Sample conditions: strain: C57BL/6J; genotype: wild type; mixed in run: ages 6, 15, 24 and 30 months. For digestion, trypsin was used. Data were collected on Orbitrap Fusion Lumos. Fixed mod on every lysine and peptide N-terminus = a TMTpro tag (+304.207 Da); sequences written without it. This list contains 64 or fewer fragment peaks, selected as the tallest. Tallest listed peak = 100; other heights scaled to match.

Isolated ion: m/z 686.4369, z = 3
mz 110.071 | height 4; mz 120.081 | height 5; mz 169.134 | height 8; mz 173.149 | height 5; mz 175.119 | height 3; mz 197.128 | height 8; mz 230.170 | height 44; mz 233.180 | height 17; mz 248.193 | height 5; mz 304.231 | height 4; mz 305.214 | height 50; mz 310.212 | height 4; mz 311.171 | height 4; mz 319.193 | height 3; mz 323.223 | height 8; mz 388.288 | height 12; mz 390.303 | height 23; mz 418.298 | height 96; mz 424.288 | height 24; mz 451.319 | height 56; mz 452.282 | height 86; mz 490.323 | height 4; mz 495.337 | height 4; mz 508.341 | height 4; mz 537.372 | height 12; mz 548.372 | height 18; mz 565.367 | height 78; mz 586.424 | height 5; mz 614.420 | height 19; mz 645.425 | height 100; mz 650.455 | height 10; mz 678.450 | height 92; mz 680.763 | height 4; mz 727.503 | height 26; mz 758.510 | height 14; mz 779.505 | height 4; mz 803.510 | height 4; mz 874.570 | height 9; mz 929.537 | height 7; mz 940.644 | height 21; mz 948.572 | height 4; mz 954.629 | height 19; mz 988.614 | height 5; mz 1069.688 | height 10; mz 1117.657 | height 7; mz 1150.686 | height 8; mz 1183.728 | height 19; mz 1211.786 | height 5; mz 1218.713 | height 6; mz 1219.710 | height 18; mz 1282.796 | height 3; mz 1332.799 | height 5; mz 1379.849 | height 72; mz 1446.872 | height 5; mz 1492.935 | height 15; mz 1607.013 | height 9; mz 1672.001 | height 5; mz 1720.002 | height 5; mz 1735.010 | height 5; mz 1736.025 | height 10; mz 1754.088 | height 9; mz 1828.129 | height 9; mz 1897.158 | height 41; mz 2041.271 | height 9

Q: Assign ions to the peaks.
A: 451.319 (y1), 940.644 (y3), 1069.688 (y4), 1183.728 (y5), 1282.796 (y6), 1379.849 (y7), 1492.935 (y8), 803.510 (y9++), 452.282 (b1), 565.367 (b2), 678.450 (b3), 874.570 (b5), 988.614 (b6), 1117.657 (b7), 424.288 (a1), 537.372 (a2), 650.455 (a3), 680.763 (precursor-NH3+++), 169.134 (int(PV-CO)), 197.128 (int(PV)), 310.212 (int(LPV)), 311.171 (int(PVN)), 929.537 (int(PVNEGK)), 120.081 (Imm-F), 305.214 (cleaved tag)

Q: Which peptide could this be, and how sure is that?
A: FILPVNEGKK
P(correct): 99%

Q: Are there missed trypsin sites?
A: The missed-cleavage count is 1, with no cut after K9.

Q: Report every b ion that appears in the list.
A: b1, b2, b3, b5, b6 and b7.

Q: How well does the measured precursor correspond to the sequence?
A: The expected m/z is 686.4362, making the error +1.1 ppm.